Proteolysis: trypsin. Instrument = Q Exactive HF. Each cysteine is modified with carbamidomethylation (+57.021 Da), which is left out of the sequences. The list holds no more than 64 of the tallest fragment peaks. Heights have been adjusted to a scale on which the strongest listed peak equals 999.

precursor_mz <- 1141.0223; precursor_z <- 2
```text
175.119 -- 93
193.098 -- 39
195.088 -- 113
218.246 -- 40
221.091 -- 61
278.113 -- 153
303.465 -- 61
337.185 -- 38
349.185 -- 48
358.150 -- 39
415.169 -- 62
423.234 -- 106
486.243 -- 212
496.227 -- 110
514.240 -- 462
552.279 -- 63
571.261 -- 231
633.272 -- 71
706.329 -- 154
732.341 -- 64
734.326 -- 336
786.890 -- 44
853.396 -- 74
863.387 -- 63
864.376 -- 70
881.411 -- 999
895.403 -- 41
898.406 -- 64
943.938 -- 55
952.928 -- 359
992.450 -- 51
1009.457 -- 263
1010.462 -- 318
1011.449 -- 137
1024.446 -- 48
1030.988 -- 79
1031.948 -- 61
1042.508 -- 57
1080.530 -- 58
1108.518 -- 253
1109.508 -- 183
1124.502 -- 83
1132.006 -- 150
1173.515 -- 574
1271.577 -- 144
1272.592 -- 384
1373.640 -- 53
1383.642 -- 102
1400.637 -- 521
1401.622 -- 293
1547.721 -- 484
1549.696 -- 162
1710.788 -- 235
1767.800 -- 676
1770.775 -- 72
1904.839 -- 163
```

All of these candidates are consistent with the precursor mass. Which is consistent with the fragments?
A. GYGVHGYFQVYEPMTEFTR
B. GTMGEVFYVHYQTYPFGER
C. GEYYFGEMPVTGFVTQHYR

The peptide is GYGVHGYFQVYEPMTEFTR (A).

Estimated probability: 99%
Fragment ions:
175.119,y_1
423.234,y_3
552.279,y_4
1010.462,y_8
1173.515,y_9
1272.592,y_10
1547.721,y_12
1710.788,y_13
1767.800,y_14
1904.839,y_15
952.928,y_15++
1030.988,y_17++
221.091,b_2
278.113,b_3
514.240,b_5
571.261,b_6
734.326,b_7
1009.457,b_9
1108.518,b_10
1271.577,b_11
1400.637,b_12
992.450,y_8-H2O
1383.642,y_11-NH3
943.938,y_15-H2O++
496.227,b_5-H2O
863.387,b_8-H2O
193.098,a_2
486.243,a_5
706.329,a_7
1080.530,a_10
1132.006,precursor-H2O++
195.088,internal-HG
358.150,internal-HGY